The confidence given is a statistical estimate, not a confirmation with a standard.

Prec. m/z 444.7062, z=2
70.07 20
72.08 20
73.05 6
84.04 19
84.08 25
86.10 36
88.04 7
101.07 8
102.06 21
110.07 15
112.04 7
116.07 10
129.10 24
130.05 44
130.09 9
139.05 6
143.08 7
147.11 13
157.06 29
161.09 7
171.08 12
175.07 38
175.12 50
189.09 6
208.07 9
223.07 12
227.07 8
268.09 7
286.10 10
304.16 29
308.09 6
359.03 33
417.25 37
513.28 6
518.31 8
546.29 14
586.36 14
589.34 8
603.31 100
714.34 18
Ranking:
* (+42.01)-DQGELER: high
PTMs: acetylation on the N-terminus | Formula: C35H57N11O16 | Theoretical neutral mass: 887.3985 Da | Precursor error: -0.7 ppm | Backbone bonds with an ion: 5 of 6 | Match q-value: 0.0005 | Source protein: Myosin-9 (Myh9, Q8VDD5) | Residues the ladder does not order: D1-Q2
Labelled peaks: y_1 at 175.12, y_2 at 304.16, y_3 at 417.25, y_4 at 546.29, y_5 at 603.31, b_2 at 286.10, y_6-NH3 at 714.34, b_2-H2O at 268.09, a_1 at 130.05, immonium E-H2O at 84.04, immonium L/I at 86.10, immonium D at 88.04, immonium Q at 101.07, immonium E at 102.06

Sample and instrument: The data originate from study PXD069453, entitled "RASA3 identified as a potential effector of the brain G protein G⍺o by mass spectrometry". The sample was prepared from Mus musculus. Conditions of this sample: material: whole brain lysate immunoprecipitate; treatment: anti-Gαo IP, GDP; dose: 100 µM nucleotide; extract: gel plug in-gel tryptic digest. Proteins were cut into peptides with trypsin. Peptides were fragmented with HCD and the spectra were recorded on Q Exactive Plus.